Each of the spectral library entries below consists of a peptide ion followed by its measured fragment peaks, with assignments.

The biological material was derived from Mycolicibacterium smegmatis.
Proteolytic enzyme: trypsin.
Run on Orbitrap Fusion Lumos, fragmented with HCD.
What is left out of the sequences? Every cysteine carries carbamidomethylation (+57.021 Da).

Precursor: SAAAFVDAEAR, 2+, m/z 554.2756
120.080 = 15% immonium F / 131.081 = 29% a2
136.075 = 7% / 159.076 = 56% b2
175.118 = 9% y1 / 185.091 = 16%
212.102 = 16% b3-H2O / 219.149 = 8%
228.402 = 8% / 230.113 = 86% b3
246.155 = 20% y2 / 283.140 = 13% b4-H2O
301.150 = 25% b4 / 319.818 = 8%
365.688 = 7% / 387.188 = 7%
389.217 = 7% AAFV internal / 430.206 = 10% b5-H2O
446.235 = 43% y4 / 448.218 = 13% b5
476.246 = 13% / 515.427 = 8%
521.932 = 9% / 561.261 = 79% y5
592.803 = 9% / 601.315 = 17%
657.860 = 15% / 658.360 = 19%
660.329 = 100% y6 / 713.371 = 9%
713.874 = 11% / 722.380 = 24%
722.884 = 25% / 735.645 = 8%
807.397 = 84% y7 / 858.470 = 13%
878.434 = 47% y8 / 949.470 = 16% y9
981.982 = 7%
Chance of being right: 0.99